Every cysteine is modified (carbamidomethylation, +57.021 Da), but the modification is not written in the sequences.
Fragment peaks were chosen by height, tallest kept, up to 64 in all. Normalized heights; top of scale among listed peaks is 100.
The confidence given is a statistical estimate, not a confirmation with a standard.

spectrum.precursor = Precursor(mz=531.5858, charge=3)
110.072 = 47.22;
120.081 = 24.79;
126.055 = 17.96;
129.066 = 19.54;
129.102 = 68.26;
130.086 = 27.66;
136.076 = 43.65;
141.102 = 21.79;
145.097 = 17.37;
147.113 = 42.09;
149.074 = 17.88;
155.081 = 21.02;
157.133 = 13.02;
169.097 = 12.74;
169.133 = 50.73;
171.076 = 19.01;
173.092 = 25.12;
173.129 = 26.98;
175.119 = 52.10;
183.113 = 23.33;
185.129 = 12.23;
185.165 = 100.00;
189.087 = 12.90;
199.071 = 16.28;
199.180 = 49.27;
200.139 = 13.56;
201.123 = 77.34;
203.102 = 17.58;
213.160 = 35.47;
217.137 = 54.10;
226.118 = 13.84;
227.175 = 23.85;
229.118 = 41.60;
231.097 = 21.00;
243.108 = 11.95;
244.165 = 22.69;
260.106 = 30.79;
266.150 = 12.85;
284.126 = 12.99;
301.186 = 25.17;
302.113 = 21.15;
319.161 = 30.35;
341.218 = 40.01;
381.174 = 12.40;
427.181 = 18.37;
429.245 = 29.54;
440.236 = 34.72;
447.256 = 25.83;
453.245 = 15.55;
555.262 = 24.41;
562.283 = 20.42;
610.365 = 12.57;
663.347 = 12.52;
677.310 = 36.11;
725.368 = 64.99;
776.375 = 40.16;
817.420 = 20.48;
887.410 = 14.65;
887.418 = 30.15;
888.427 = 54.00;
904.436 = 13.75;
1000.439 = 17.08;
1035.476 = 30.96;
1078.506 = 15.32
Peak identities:
147.113 y1 +K
319.161 y3 +GD
447.256 y4 +K
562.283 y5 +D
677.310 y6 +D
776.375 y7 +V
904.436 y8 +Q
1035.476 y9 +M
129.102 y1-H2O
130.086 y1-NH3
429.245 y4-H2O
887.410 y8-NH3
199.071 b2-H2O
427.181 b4-H2O
189.087 a2
ID: ESLDIMQVDDKGDK
Estimated confidence: confident, 99%
Next best: none
Calculated mass: 1591.7400 Da
Cleavages seen: 8 of 13
Order taken from the database: E1-I5, G12-D13

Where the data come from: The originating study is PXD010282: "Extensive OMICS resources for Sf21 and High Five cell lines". The study's record names Spodoptera frugiperda and Trichoplusia ni. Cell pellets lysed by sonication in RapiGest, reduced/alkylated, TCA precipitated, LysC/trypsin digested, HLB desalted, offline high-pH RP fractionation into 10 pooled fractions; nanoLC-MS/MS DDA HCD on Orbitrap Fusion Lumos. Peptides were generated by digestion with trypsin. Multiply charged fragments may be listed at their singly charged m/z, since the data were charge-deconvoluted.